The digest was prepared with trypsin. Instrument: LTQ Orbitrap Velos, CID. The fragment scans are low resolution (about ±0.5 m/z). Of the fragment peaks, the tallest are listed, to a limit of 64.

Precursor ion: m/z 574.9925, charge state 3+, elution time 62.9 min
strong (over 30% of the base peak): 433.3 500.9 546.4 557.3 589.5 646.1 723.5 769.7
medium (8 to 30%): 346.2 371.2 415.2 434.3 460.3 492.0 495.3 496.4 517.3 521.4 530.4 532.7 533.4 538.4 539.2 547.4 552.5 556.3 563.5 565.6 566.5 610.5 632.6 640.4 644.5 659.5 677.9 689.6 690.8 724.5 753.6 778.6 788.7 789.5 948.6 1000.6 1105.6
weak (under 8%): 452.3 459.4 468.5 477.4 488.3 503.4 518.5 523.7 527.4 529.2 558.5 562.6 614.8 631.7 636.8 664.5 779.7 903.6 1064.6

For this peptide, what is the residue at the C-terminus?
Lysine, written K.

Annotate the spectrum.
346.2 y3, 415.2 y4-H2O, 433.3 y4, 434.3 y4 isotope, 452.3 y8++, 459.4 b9-H2O++, 468.5 b9++, 477.4 b5-H2O, 492.0 y9-H2O++, 495.3 b5, 500.9 y9++, 546.4 y5, 547.4 y5 isotope, 556.3 y15+++, 557.3 y10++, 589.5 b11++, 610.5 b6, 614.8 y11++, 646.1 b12++, 659.5 y6, 664.5 y12++, 689.6 b13++, 723.5 b7, 724.5 b7 isotope, 753.6 b14++, 769.7 y14++, 903.6 y8, 1000.6 y9, 1064.6 b10

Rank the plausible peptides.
{"GKPLVDLPDELLSQAK": "confident, 99%"}

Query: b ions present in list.
b5, b6, b7, b9, b10, b11, b12, b13 and b14.

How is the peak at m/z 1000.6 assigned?
The signal at m/z 1000.6 is annotated y9: the last 9 residues (PDELLSQAK), charge 1+.

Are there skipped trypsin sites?
No site was missed.